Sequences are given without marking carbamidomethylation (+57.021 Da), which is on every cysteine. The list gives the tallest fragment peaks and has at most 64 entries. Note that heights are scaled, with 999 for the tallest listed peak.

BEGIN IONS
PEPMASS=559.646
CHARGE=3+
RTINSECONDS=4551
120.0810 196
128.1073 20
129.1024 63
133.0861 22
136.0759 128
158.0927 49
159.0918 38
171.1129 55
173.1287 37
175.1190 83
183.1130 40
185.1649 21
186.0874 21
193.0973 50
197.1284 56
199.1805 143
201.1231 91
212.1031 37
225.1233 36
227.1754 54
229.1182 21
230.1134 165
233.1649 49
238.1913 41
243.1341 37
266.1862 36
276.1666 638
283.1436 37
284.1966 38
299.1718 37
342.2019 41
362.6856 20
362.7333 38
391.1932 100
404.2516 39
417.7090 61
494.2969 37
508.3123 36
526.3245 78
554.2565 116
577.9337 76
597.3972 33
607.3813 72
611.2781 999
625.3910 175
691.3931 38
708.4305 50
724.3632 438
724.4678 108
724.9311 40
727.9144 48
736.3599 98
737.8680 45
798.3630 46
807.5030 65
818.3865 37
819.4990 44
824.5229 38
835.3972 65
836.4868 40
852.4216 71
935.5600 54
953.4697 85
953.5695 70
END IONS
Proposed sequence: [Acetyl]-IKELVVTQLGYDTR
Chance of being right: 0.99
Calculated monoisotopic mass: 1675.9145 Da
Protein match: ATP-dependent 6-phosphofructokinase, platelet type (PFKP, Q01813)
Measured neutral mass: 1675.916 Da
Order not fixed by the main ion series: I1-K2, E3-L4
Identified fragments: 175.1190 is y1 | 276.1666 is y2 | 391.1932 is y3 | 554.2565 is y4 | 611.2781 is y5 | 724.3632 is y6 | 362.6856 is y6++ | 852.4216 is y7 | 953.4697 is y8 | 284.1966 is b2 | 526.3245 is b4 | 625.3910 is b5 | 724.4678 is b6 | 362.7333 is b6++ | 953.5695 is b8 | 158.0927 is y1-NH3 | 835.3972 is y7-NH3 | 417.7090 is y7-H2O++ | 266.1862 is b2-H2O | 508.3123 is b4-H2O | 607.3813 is b5-H2O | 807.5030 is b7-H2O | 404.2516 is b7-H2O++ | 935.5600 is b8-H2O | 128.1073 is a1 | 597.3972 is a5 | 171.1129 is int(LG) | 173.1287 is int(VT-CO) | 183.1130 is int(VT-H2O) | 201.1231 is int(VT) | 212.1031 is int(TQ-H2O) | 225.1233 is int(EL-H2O) | 230.1134 is int(TQ) | 243.1341 is int(EL) | 299.1718 is int(QLG) | 342.2019 is int(ELV) | 136.0759 is Imm-Y

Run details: Species: Homo sapiens. Protein digestion was performed with trypsin. Fragmentation technique: HCD.